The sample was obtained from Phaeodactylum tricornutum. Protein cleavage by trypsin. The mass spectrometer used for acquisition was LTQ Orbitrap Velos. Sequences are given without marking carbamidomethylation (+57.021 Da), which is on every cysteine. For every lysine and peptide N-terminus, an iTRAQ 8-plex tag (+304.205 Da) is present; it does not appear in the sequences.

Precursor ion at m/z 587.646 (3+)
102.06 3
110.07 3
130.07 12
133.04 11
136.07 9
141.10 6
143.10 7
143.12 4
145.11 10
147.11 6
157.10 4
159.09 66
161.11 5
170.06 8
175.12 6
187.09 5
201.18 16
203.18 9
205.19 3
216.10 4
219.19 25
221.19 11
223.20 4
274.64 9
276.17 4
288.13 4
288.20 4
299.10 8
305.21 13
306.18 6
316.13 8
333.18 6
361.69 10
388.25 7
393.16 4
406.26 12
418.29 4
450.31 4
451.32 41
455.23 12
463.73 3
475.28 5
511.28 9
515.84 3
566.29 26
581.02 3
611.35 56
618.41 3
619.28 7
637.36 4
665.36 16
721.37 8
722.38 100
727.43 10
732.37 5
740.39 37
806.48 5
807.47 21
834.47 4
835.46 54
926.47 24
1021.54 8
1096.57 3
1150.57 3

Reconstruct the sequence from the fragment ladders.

The 3+ precursor ion, m/z 587.646, has neutral mass 1759.916 Da.

y series from the C-terminal end, starting value H2O + H+ (19.018):
y1 451.32: +432.30 = K(+304.21)
y2 611.35: +160.03 = C(+57.02)
y3 740.39: +129.04 = E
y4 926.47: +186.08 = W
y6 1096.57: +170.10 = a gap that may be A + V, or G + L/I (this step gives no order)
MH+ - last y ion: 664.35 = unidentified residues

With a proton (1.007) as the starting point, the b ladder from the N-terminus reads:
b1 406.26: +405.25 = T with the terminal +304.21
b2 566.29: +160.03 = C(+57.02)
b3 665.36: +99.07 = V
b4 722.38: +57.02 = G
b5 835.46: +113.08 = L/I
b6 1021.54: +186.08 = W
b7 1150.57: +129.03 = E
What is left from the last b ion to MH+ less water: 592.34 = a gap that may be C(+57.02) + K(+304.21) (this step gives no order)

The matched peptide reads TCVGIWECK and has a calculated mass of 1759.921 Da. The ladders do not distinguish L from I.

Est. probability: 0.99
Identified fragments: y1 (451.32), y2 (611.35), y2++ (306.18), y3 (740.39), y4 (926.47), y4++ (463.73), y6 (1096.57), b1 (406.26), b2 (566.29), b3 (665.36), b4 (722.38), b5 (835.46), b6 (1021.54), b7 (1150.57), y3-H2O++ (361.69), y4-NH3++ (455.23), y5-H2O++ (511.28), a3 (637.36), a5 (807.47), internal-VG (157.10), internal-WE-CO (288.13), internal-WE (316.13), Imm-E (102.06), Imm-C(cam) (133.04), Imm-W (159.09), whole tag (305.21)